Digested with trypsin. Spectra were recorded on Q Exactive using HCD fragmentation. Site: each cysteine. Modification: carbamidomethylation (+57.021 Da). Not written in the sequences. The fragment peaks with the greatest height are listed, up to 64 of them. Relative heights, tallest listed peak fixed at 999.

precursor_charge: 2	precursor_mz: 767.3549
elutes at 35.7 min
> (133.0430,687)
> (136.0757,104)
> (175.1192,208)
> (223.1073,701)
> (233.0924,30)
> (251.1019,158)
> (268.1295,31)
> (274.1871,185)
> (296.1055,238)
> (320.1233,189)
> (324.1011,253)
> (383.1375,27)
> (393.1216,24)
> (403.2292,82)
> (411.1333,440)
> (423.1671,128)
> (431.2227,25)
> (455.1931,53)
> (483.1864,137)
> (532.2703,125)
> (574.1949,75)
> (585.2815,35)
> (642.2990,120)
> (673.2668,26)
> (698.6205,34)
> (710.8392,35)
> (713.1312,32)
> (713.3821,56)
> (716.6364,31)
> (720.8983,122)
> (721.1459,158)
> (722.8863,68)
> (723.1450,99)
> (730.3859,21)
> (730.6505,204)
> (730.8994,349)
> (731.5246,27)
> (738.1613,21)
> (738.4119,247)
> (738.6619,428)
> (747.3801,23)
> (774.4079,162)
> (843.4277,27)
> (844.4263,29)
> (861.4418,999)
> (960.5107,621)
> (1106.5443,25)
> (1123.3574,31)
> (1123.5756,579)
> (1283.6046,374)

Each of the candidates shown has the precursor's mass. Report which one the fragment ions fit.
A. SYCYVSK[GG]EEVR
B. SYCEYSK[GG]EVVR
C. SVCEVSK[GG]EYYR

Option A, SYCYVSK[GG]EEVR.

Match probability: 99%
Fragment annotation: {"y6": 861.4418, "a2": 223.1073, "imm C(cam)": 133.0430, "y7": 960.5107, "y8": 1123.5756, "b3": 411.1333, "y9": 1283.6046, "internal YC": 324.1011, "internal YC-CO": 296.1055, "y1": 175.1192, "y2": 274.1871, "y5": 774.4079, "b2": 251.1019, "internal CYV": 423.1671, "y4": 532.2703, "y9²⁺": 642.2990, "imm Y": 136.0757, "y3": 403.2292, "b4": 574.1949, "b2-H2O": 233.0924, "y6-NH3": 844.4263, "y6-H2O": 843.4277, "a3": 383.1375, "b5": 673.2668, "y8-NH3": 1106.5443, "y6²⁺": 431.2227, "b3-H2O": 393.1216}